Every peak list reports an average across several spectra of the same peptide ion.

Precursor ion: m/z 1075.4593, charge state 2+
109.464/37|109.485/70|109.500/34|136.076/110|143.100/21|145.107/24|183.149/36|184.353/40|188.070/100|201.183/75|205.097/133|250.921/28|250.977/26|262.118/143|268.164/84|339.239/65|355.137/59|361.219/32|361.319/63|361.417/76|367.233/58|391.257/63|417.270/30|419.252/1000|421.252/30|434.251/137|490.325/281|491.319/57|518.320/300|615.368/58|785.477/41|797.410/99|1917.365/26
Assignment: [iTRAQ8plex]-EGGGGYGGGEGGGYGGSGGGGGW - 60%
Ions assigned: 136.076 is immonium Y; 205.097 is y1; 262.118 is y2; 434.251 is b1

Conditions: The biological material was derived from Arabidopsis thaliana. Fragment ions were generated by HCD.